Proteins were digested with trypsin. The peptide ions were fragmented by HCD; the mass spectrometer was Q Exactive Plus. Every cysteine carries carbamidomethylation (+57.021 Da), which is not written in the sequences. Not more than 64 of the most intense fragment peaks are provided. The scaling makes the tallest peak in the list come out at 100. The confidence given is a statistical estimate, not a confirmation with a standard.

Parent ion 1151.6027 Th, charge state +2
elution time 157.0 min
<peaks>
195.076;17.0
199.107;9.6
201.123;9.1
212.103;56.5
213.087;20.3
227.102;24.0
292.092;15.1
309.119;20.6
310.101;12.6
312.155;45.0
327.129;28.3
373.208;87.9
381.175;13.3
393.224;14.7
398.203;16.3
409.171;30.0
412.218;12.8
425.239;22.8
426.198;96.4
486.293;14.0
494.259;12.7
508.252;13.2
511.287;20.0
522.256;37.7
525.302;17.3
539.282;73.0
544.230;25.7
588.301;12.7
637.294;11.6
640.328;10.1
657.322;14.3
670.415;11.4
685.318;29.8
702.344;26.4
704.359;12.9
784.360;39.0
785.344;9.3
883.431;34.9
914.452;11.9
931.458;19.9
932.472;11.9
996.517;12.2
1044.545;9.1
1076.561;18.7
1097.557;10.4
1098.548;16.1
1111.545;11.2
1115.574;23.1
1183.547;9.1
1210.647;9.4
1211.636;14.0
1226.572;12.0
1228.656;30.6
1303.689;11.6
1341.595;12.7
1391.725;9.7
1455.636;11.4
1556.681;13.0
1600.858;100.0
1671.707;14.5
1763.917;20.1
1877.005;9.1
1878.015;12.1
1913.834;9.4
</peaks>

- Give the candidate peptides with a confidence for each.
  1. NPDVLYPSLNIGSFDLAIPEK - very high

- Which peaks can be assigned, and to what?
  m/z 373.208: y3
m/z 486.293: y4
m/z 670.415: y6
m/z 1076.561: y10
m/z 1303.689: y12
m/z 1600.858: y15
m/z 1763.917: y16
m/z 1877.005: y17
m/z 212.103: b2
m/z 327.129: b3
m/z 426.198: b4
m/z 539.282: b5
m/z 702.344: b6
m/z 195.076: b2-NH3
m/z 309.119: b3-H2O
m/z 310.101: b3-NH3
m/z 409.171: b4-NH3
m/z 522.256: b5-NH3
m/z 685.318: b6-NH3
m/z 398.203: a4
m/z 511.287: a5
m/z 199.107: int(PE-CO)
m/z 201.123: int(SL)
m/z 213.087: int(PD)
m/z 227.102: int(PE)
m/z 312.155: int(PDV)
m/z 412.218: int(PSLN)
m/z 425.239: int(PDVL)
m/z 525.302: int(PSLNI)
m/z 588.301: int(PDVLY)
m/z 1878.015: y17 isotope

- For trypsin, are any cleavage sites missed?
  No, none.